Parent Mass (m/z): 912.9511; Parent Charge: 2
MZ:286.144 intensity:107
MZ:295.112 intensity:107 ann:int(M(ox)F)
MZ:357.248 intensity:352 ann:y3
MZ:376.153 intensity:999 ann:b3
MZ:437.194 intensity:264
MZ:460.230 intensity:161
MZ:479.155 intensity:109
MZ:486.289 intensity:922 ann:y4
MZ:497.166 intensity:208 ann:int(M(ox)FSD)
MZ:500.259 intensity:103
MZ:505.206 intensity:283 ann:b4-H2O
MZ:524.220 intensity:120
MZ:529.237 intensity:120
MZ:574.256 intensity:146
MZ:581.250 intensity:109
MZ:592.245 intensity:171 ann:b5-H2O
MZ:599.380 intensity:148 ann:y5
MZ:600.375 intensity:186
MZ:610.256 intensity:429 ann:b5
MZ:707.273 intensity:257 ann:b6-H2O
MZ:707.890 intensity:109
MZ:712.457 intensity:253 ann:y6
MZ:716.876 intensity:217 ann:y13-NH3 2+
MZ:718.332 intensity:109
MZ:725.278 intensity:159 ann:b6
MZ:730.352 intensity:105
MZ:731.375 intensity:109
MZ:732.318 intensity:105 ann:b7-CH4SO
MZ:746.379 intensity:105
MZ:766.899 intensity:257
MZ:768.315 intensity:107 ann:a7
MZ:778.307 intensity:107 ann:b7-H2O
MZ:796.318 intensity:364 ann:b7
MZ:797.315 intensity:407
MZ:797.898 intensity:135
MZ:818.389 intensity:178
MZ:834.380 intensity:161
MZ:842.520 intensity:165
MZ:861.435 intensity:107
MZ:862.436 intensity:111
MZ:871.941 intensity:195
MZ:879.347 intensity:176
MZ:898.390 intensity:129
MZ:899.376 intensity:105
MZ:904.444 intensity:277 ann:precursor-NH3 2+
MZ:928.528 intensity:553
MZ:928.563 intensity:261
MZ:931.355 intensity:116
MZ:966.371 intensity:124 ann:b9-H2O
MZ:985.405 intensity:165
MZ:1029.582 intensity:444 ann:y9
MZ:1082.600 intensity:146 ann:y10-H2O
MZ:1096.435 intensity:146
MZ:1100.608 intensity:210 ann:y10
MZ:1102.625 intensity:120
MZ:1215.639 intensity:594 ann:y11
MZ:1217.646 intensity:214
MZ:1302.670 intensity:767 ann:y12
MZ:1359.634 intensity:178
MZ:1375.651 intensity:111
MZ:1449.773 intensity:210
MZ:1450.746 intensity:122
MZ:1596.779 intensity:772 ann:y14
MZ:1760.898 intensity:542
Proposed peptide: DLM(ox)FSDASTELIELPK 65% or DLM(ox)FSDSATELIELPK 10%
These differ by one swap of neighbours.
Observed mass: 1823.888 Da

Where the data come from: Enzyme: trypsin. These spectra were measured on timsTOF Pro.